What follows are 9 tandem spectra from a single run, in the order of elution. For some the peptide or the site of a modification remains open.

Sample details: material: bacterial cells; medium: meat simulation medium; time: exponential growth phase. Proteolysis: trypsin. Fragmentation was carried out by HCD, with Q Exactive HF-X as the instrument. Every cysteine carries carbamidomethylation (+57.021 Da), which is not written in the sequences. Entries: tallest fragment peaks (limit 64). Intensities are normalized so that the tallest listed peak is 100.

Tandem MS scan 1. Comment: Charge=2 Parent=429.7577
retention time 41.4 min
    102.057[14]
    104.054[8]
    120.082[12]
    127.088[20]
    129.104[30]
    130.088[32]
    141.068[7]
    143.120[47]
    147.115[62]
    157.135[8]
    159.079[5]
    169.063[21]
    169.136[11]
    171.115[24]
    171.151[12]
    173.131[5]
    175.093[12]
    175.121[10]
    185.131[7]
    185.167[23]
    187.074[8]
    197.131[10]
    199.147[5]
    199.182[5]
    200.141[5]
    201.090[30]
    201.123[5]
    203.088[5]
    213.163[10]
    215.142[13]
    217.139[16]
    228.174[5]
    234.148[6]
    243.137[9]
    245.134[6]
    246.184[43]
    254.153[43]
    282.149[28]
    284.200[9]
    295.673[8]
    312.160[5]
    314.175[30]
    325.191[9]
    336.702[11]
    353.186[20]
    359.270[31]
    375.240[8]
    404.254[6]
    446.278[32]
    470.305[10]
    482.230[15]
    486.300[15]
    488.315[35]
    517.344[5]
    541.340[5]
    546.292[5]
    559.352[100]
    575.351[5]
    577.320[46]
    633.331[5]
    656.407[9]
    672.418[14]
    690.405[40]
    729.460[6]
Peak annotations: 102.057 -> a1, 129.104 -> y1-H2O, 130.088 -> y1-NH3, 143.120 -> internal GI-CO, 147.115 -> y1, 157.135 -> internal IA-CO, 159.079 -> a2, 169.063 -> b2-H2O, 171.115 -> internal GI, 185.131 -> internal IA, 185.167 -> internal IV-CO, 187.074 -> b2, 201.090 -> internal AE, 213.163 -> internal IV, 215.142 -> internal EI-CO, 228.174 -> y2-H2O, 243.137 -> internal EI, 246.184 -> y2, 282.149 -> b3-H2O, 314.175 -> internal IAE, 353.186 -> b4-H2O, 359.270 -> y3, 470.305 -> y4-H2O, 482.230 -> b5-H2O, 488.315 -> y4, 541.340 -> y5-H2O, 559.352 -> y5, 729.460 -> y7
Best hit: EGIAEIVK
Probability: 99%
Competing matches: nothing close
Chemical formula: C38H67N9O13 | Theoretical neutral mass: 857.4858 Da | Precursor neutral mass: 857.501 Da | Order taken from the database: none

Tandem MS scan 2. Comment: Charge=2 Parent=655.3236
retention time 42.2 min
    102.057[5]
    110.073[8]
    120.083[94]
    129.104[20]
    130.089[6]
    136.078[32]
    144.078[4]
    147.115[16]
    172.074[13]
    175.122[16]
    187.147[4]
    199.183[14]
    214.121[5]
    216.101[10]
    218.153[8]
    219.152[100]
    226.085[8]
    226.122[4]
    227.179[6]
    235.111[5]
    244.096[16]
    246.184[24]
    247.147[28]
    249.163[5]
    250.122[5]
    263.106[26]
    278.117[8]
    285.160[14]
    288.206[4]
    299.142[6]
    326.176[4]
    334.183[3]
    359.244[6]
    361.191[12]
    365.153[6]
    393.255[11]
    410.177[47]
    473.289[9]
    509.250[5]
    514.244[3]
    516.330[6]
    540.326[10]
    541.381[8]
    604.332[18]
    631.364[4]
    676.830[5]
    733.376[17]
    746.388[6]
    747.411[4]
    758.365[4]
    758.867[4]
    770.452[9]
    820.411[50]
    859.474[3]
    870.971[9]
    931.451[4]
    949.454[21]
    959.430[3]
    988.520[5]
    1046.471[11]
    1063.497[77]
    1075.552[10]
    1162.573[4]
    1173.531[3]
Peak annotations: 102.057 -> imm(E), 120.083 -> imm(F), 175.122 -> y1, 214.121 -> internal VN, 216.101 -> internal NE-CO, 219.152 -> a2, 226.085 -> internal NE-H2O, 244.096 -> internal NE, 247.147 -> b2, 288.206 -> y2, 359.244 -> y3, 361.191 -> b3, 473.289 -> y4, 604.332 -> y5, 733.376 -> y6, 820.411 -> y7, 931.451 -> y8-H2O, 949.454 -> y8, 1046.471 -> y9-NH3, 1063.497 -> y9, 1162.573 -> y10
Best hit: FVNESEMNALR
Probability: 99%
Competing matches: nothing close
Chemical formula: C55H88N16O19S | Theoretical neutral mass: 1308.6132 Da | Precursor neutral mass: 1308.633 Da | Order taken from the database: none

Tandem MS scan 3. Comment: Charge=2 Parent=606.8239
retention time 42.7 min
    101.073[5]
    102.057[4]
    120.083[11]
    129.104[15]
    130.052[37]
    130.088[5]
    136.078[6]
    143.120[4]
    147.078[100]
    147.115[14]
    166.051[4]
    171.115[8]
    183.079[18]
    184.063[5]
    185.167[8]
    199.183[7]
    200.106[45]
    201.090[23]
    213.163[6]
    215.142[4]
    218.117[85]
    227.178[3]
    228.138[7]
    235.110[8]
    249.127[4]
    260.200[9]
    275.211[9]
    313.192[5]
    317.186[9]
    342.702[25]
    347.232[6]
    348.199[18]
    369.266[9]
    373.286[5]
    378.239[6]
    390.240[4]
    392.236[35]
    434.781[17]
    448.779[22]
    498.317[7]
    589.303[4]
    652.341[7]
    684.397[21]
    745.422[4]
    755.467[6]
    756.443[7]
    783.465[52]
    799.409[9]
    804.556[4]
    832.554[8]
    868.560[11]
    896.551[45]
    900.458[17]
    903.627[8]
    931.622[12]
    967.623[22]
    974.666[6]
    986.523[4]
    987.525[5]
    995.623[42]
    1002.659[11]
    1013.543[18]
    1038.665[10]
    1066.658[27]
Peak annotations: 101.073 -> imm(Q), 120.083 -> imm(F), 129.104 -> y1-H2O, 130.088 -> y1-NH3, 147.115 -> y1, 183.079 -> b2-NH3, 200.106 -> b2, 275.211 -> y2, 313.192 -> b3, 390.240 -> y3, 652.341 -> y5, 799.409 -> y6, 900.458 -> y7, 1013.543 -> y8
Best hit: AQLTFFDDKK
Probability: 99%
Competing matches: nothing close
Chemical formula: C56H85N13O17 | Theoretical neutral mass: 1211.6186 Da | Precursor neutral mass: 1211.633 Da | Order taken from the database: A1-Q2, F6-D7

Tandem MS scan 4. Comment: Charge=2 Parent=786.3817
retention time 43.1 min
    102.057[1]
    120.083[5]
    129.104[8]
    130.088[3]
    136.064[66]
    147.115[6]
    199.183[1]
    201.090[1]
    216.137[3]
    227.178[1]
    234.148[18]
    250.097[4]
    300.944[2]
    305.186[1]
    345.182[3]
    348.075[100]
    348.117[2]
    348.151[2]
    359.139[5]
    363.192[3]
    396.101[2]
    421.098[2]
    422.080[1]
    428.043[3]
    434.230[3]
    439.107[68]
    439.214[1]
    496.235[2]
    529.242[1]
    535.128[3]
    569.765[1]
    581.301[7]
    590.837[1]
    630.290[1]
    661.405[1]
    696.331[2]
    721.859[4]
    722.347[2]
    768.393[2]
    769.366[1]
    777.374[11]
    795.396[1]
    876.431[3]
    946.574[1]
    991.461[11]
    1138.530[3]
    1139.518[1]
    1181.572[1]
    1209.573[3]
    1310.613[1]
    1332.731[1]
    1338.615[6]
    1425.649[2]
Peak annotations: 102.057 -> a1, 120.083 -> imm(F), 129.104 -> y1-H2O, 130.088 -> y1-NH3, 147.115 -> y1, 216.137 -> y2-H2O, 234.148 -> y2, 345.182 -> y3-H2O, 363.192 -> y3, 434.230 -> y4, 496.235 -> b8++, 529.242 -> b4, 569.765 -> b9++, 581.301 -> y5, 630.290 -> b5, 696.331 -> y6, 721.859 -> y12++, 777.374 -> parent-H2O++, 795.396 -> y7, 876.431 -> b7, 991.461 -> b8, 1138.530 -> b9, 1181.572 -> a10, 1209.573 -> b10, 1310.613 -> a11, 1338.615 -> b11, 1425.649 -> b12
Best hit: ERNETFVDFAESK
Probability: 99%
Competing matches: nothing close
Chemical formula: C68H102N18O25 | Theoretical neutral mass: 1570.7264 Da | Precursor neutral mass: 1570.749 Da | Order taken from the database: R2-E4

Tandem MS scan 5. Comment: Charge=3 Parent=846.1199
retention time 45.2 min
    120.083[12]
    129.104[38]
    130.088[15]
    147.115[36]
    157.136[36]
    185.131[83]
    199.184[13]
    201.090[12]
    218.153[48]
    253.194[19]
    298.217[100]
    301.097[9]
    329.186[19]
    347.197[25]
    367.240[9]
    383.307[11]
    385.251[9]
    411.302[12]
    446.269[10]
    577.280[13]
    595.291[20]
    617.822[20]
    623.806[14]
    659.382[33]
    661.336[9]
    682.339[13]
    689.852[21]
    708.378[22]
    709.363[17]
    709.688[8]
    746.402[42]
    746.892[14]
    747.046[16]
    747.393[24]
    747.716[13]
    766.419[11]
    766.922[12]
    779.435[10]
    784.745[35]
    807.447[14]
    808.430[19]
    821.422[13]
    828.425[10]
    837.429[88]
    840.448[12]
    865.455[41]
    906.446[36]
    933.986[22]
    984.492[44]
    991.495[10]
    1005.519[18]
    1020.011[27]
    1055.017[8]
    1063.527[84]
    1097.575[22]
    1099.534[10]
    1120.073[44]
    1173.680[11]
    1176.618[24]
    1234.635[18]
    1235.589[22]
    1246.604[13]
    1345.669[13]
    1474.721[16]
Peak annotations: 129.104 -> y1-H2O, 130.088 -> y1-NH3, 147.115 -> y1, 157.136 -> a2, 185.131 -> b2, 298.217 -> b3, 367.240 -> internal PGIV, 383.307 -> a4, 385.251 -> internal ALLS, 411.302 -> b4, 659.382 -> y7, 682.339 -> y13++, 747.046 -> y22+++, 766.419 -> b15++, 766.922 -> b15++ isotope, 784.745 -> y23+++, 807.447 -> b8, 840.448 -> parent-NH3+++, 865.455 -> y17++, 906.446 -> y9, 933.986 -> y18++, 991.495 -> y19++, 1005.519 -> y10, 1020.011 -> y20++, 1055.017 -> y21-NH3++, 1063.527 -> y21++, 1120.073 -> y22++, 1173.680 -> b12, 1176.618 -> y23++, 1345.669 -> y13-H2O
Best hit: LALLSGDHPGIVKDDVCSPGGSTIK
Probability: 99%
Competing matches: nothing close
Chemical formula: C109H182N30O37S | Theoretical neutral mass: 2535.3003 Da | Precursor neutral mass: 2535.338 Da | Order taken from the database: L1-A2, P9-V12, K13-D15, C17-S18, P19-I24
Likely co-fragmented peptide: EALGSHIYNNFVEAK (2+, m/z 846.44): 201.090 -> b2, 218.153 -> y2, 347.197 -> y3, 446.269 -> y4, 595.291 -> b6, 708.378 -> b7, 821.422 -> y7, 984.492 -> y8, 1097.575 -> y9, 1099.534 -> b10, 1234.635 -> y10, 1246.604 -> b11, 1474.721 -> b13

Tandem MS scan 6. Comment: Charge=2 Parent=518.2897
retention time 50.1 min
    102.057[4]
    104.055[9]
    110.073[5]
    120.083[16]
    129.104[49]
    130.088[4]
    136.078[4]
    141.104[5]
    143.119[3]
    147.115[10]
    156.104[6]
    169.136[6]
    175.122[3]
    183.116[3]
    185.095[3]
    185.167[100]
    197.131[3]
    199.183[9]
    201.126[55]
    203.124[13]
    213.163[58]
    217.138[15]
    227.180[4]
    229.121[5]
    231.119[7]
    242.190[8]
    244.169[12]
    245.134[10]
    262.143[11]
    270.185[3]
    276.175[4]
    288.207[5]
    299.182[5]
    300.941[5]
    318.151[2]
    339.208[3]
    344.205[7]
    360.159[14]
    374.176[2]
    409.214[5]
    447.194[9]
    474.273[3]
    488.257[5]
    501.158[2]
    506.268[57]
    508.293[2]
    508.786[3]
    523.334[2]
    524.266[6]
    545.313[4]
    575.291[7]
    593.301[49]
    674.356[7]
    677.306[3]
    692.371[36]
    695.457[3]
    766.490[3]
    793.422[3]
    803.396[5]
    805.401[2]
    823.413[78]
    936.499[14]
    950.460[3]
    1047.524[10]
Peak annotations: 104.055 -> imm(M), 120.083 -> imm(F), 129.104 -> y1-H2O, 130.088 -> y1-NH3, 147.115 -> y1, 185.095 -> internal SP, 185.167 -> a2, 203.124 -> internal MV-CO, 213.163 -> b2, 217.138 -> internal LM-CO, 231.119 -> internal MV, 245.134 -> internal LM, 262.143 -> y2, 318.151 -> internal MVS, 344.205 -> b3, 360.159 -> internal PFD, 409.214 -> y3, 447.194 -> internal SPFD, 488.257 -> y4-H2O, 506.268 -> y4, 575.291 -> y5-H2O, 593.301 -> y5, 674.356 -> y6-H2O, 692.371 -> y6, 805.401 -> y7-H2O, 823.413 -> y7, 936.499 -> y8
Best hit: VLMVSPFDK
Probability: 99%
Competing matches: nothing close
Chemical formula: C48H78N10O13S | Theoretical neutral mass: 1034.5471 Da | Precursor neutral mass: 1034.565 Da | Order taken from the database: none
Likely co-fragmented peptide: DIFKPFEEANNVK (3+, m/z 517.61): 229.121 -> b2, 474.273 -> y4, 545.313 -> y5, 803.396 -> y7, 1047.524 -> y9

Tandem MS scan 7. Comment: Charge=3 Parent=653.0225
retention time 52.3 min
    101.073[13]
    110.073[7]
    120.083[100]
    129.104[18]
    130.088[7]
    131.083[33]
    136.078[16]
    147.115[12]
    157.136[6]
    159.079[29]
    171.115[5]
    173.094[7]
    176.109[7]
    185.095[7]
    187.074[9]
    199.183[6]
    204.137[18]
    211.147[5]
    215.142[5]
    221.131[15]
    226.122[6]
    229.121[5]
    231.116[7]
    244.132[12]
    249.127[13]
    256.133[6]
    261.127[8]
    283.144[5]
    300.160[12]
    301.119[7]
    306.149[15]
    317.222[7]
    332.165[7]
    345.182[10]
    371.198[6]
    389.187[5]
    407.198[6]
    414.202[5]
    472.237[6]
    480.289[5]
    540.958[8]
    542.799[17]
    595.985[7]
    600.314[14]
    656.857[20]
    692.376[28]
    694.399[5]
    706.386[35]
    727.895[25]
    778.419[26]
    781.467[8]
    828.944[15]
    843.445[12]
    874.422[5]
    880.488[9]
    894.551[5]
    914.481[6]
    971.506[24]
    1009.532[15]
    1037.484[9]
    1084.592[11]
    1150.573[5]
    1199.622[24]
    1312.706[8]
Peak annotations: 101.073 -> imm(Q), 110.073 -> imm(H), 129.104 -> y1-H2O, 130.088 -> y1-NH3, 136.078 -> imm(Y), 147.115 -> y1, 171.115 -> b2, 371.198 -> y7-H2O++, 694.399 -> b7, 874.422 -> y8, 1037.484 -> y9, 1150.573 -> y10
Best hit: LGQGPQIIIYDASM(+15.99)VAHK
Probability: 90%
Competing matches: nothing close
Chemical formula: C87H141N23O26S | Theoretical neutral mass: 1956.0139 Da | Precursor neutral mass: 1956.046 Da | Order taken from the database: L1-G2, Q3-I7, D11-H17

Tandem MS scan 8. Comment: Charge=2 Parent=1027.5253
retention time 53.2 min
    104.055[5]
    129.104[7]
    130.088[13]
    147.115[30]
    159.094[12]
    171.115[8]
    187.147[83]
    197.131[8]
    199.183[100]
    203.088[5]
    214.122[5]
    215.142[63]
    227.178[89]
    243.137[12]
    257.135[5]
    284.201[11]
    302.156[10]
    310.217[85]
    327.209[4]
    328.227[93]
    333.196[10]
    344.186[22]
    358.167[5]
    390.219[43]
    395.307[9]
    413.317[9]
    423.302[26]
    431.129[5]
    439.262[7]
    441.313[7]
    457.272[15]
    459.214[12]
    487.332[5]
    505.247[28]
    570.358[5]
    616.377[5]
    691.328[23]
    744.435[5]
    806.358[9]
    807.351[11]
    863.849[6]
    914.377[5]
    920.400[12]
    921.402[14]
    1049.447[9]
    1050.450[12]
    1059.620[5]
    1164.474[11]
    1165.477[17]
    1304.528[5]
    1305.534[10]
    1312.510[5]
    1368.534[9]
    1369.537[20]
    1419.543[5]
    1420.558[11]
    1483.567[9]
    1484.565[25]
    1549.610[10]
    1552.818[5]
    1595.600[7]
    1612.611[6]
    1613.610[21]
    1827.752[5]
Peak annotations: 104.055 -> imm(M), 129.104 -> y1-H2O, 130.088 -> y1-NH3, 147.115 -> y1, 171.115 -> b2, 302.156 -> b3, 487.332 -> y4, 616.377 -> y5, 744.435 -> y6, 1059.620 -> y9, 1552.818 -> y14
Best hit: VAMAESGSDFTTLQELQVK
Probability: 90%
Competing matches: nothing close
Chemical formula: C88H144N22O32S | Theoretical neutral mass: 2053.0038 Da | Precursor neutral mass: 2053.036 Da | Order taken from the database: V1-A2, A4-E5, S6-F10, T11-L13, L16-V18

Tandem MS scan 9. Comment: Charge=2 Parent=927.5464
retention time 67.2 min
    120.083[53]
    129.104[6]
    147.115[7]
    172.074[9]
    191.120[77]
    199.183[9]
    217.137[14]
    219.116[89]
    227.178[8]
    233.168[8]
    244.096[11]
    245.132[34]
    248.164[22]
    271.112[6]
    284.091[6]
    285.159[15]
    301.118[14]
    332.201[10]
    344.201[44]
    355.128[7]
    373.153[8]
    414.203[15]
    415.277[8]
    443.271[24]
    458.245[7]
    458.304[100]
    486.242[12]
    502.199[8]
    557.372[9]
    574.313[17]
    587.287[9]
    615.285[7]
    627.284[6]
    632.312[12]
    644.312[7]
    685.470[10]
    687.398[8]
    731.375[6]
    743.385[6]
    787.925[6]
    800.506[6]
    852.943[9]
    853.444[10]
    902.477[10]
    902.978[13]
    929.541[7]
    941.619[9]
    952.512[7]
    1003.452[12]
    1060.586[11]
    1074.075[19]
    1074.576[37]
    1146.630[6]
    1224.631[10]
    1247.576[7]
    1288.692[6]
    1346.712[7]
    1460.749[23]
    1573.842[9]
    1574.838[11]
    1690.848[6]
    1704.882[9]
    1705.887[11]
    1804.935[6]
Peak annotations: 129.104 -> y1-H2O, 147.115 -> y1, 199.183 -> a2, 227.178 -> b2, 941.619 -> y9
Best hit: ILESENNILLVALLGDK
Probability: 55%
Competing matches: another sequence or form, probability 45%
Precursor neutral mass: 1853.078 Da